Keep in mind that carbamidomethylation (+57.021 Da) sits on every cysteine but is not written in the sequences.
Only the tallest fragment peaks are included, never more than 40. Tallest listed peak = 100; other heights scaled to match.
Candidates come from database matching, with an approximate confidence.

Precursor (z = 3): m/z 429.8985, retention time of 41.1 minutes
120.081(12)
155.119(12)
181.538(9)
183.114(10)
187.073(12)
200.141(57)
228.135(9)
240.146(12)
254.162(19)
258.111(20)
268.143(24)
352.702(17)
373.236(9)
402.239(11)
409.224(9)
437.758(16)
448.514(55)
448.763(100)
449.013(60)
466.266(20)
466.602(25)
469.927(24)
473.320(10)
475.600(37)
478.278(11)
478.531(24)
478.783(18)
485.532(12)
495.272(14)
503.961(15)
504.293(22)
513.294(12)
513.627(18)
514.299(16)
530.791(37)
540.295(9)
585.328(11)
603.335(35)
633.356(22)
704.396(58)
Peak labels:
ion	m/z
a2	200.141
b2	228.135
internal ADA	258.111
y6++	352.702
y7++	402.239
y8++	437.758
y4	473.320
y9++	495.272
y10++	530.791
y5	633.356
y6	704.396
Proposed peptide: NIADAVACAKRV
Confidence: confident, 99%
Formula: C53H94N18O17S
Precursor error: -2.2 ppm
Protein: Lysozyme C (LYZ, P61626)
Measured neutral mass: 1286.674 Da
Order not shown by the fragments: N1-I2, A9-V12

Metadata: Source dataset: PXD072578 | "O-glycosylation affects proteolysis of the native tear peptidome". organism=Homo sapiens. The sample: material: tear fluid; extract: endogenous peptides (10 kDa filtrate). Data were acquired on peptides that had not been treated with a protease. How were the spectra acquired? On Orbitrap Eclipse, using HCD.